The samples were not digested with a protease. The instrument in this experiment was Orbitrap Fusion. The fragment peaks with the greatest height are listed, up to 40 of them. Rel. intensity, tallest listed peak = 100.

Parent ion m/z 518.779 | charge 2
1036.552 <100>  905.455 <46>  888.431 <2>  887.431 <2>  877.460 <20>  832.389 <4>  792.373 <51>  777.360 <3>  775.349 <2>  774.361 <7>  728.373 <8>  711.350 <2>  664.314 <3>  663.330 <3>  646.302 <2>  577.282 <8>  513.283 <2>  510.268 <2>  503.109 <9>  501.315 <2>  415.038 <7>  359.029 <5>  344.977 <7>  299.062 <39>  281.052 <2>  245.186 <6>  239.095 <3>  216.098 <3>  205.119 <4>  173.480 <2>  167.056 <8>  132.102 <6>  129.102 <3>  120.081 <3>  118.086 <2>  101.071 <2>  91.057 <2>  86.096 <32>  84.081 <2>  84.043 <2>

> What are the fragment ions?
132.102 is y1 +L; 245.186 is y2 +I; 577.282 is b5; 664.314 is b6 +S; 792.373 is b7 +Q; 905.455 is b8 +I; 513.283 is b5-CH4SO; 646.302 is b6-H2O; 728.373 is b7-CH4SO; 774.361 is b7-H2O; 775.349 is b7-NH3; 888.431 is b8-NH3; 877.460 is a8; 510.268 is p-NH3++; 1036.552 is p; 216.098 is int. SQ; 84.081 is imm K-NH3; 86.096 is imm L/I; 101.071 is imm Q; 120.081 is imm F

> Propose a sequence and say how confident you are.
KM(+15.99)GPFSQIL
P(correct): 99%

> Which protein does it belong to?
Signal recognition particle subunit SRP54 (SRP54, P61011), residues 341 to 349.